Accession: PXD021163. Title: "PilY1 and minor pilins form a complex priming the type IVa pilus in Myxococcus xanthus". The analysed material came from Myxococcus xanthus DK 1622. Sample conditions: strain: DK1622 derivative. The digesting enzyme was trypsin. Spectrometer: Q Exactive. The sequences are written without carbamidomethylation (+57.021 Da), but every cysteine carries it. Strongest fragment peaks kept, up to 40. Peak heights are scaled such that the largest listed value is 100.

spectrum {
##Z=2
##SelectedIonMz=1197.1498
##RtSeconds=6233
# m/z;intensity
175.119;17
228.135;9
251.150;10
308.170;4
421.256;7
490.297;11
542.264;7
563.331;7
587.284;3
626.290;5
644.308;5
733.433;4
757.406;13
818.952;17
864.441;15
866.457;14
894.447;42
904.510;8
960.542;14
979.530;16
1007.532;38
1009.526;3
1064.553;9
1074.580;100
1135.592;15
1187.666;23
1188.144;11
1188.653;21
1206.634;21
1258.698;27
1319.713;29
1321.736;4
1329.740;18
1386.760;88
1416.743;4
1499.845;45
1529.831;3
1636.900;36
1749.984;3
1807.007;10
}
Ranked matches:
1. GGLMDLGLHLGAALPIGSTETLTR (secure)
PTMs: none
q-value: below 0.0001
Species: Myxococcus xanthus
Residues whose order the peaks leave open: G1-L3, M4-D5, P15-I16, G17-E20, T21-T23
Matched peaks:
175.119	y1
228.135	b3
251.150	internal-LH
308.170	internal-GLH
421.256	internal-LGLH
490.297	y4
587.284	b6
626.290	b7-H2O
644.308	b7
818.952	y16^2
864.441	y8
866.457	a9
894.447	b9
960.542	y19^2
1007.532	b10
1064.553	b11
1074.580	y10
1135.592	b12
1187.666	y11
1188.144	precursor-H2O^2
1188.653	precursor-H2O^2 13C
1206.634	b13
1258.698	y12
1319.713	b14
1329.740	y13
1386.760	y14
1499.845	y15
1529.831	b16
1636.900	y16
1749.984	y17
1807.007	y18